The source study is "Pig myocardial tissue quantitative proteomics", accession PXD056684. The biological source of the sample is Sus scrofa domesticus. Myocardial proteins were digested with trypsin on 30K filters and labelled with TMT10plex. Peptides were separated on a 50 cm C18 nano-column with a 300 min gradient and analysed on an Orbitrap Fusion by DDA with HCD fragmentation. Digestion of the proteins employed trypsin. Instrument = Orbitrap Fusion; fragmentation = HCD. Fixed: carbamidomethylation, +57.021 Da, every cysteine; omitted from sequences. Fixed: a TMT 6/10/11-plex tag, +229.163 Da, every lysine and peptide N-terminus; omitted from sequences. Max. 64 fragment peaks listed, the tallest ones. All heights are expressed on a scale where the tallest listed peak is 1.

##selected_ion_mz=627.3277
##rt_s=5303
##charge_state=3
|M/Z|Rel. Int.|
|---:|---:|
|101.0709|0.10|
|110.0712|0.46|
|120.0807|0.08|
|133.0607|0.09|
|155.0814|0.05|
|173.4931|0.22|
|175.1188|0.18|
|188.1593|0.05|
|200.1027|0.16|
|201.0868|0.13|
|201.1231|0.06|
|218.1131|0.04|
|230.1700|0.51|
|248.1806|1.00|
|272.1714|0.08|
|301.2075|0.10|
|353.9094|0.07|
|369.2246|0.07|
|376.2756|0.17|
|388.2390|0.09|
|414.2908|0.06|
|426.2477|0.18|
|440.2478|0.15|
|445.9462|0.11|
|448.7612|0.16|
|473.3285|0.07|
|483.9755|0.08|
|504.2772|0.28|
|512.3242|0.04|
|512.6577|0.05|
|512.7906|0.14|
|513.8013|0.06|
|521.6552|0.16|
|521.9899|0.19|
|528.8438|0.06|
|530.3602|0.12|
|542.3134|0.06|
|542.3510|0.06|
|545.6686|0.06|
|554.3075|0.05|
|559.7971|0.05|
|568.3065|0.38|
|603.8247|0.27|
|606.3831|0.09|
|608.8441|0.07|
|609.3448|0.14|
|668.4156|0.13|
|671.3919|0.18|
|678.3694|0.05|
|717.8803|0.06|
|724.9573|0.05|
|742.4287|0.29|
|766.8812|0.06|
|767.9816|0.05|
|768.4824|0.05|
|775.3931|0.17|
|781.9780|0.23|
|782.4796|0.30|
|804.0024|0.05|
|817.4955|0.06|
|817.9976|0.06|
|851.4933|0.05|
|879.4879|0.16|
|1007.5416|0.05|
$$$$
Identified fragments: 218.1131 (y2 +QA) | 301.2075 (b1 +A) | 414.2908 (b2 +L) | 542.3510 (b3 +Q) | 671.3919 (b4 +E) | 742.4287 (b5 +A) | 879.4879 (b6 +H) | 440.2478 (b6²⁺) | 1007.5416 (b7 +Q) | 504.2772 (b7²⁺) | 568.3065 (b8²⁺ +Q) | 603.8247 (b9²⁺ +A) | 717.8803 (b11²⁺ +LD) | 775.3931 (b12²⁺ +D) | 200.1027 (y2-H2O) | 201.0868 (y2-NH3) | 559.7971 (b8-NH3²⁺) | 766.8812 (b12-NH3²⁺) | 851.4933 (a6) | 101.0709 (imm Q) | 110.0712 (imm H) | 230.1700 (cleaved tag)
Peptide candidates:
#1 ALQEAHQQALDDLQA - 0.99
Modified residues: only the fixed ones
Molecular formula: C77[13C]4H131N22[15N]O28
Calculated monoisotopic mass: 1878.9638 Da
Error: -1.4 ppm
Explained intensity: 42%
Stretches of unproven order: L10-D11, Q14-A15